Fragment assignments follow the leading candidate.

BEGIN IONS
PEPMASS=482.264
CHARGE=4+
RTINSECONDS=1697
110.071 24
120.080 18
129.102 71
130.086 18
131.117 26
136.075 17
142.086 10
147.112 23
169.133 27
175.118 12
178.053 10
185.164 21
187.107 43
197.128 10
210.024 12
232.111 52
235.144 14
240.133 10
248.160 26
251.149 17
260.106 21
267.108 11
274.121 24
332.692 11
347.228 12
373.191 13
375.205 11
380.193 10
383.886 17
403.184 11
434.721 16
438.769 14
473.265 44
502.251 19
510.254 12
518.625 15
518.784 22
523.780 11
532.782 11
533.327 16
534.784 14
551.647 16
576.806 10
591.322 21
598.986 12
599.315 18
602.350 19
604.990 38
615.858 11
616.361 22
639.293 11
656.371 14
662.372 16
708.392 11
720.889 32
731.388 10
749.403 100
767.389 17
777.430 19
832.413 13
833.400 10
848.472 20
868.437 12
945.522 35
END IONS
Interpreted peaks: 147.112 y1 +K, 248.160 y2 +T, 347.228 y3 +V, 533.327 y4 +K[Carboxymethyl], 662.372 y5 +E, 749.403 y6 +S, 375.205 y6++, 848.472 y7 +V, 945.522 y8 +P, 473.265 y8++, 720.889 y12++, 777.430 y13++ +L, 518.625 y13+++, 551.647 y14+++ +V, 604.990 y15+++ +C[Carbamidomethyl], 274.121 b2 +LC[Carbamidomethyl], 373.191 b3 +V, 129.102 y1-H2O, 130.086 y1-NH3, 731.388 y6-H2O, 169.133 int PV-CO, 187.107 int VS, 197.128 int PV, 232.111 int C[Carbamidomethyl]V-CO, 251.149 int LH, 260.106 int C[Carbamidomethyl]V, 267.108 int HE, 380.193 int LHE, 403.184 int SEK[Carboxymethyl], 502.251 int VSEK[Carboxymethyl], 110.071 Imm-H
Assignment: LC[Carbamidomethyl]VLHEKTPVSEK[Carboxymethyl]VTK
How sure: 75%
Also possible: something unlisted - 25%

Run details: In terms of species, the sample is from Mus musculus. Proteolysis was carried out with trypsin. Mass spectrometer Orbitrap Eclipse, fragmentation HCD.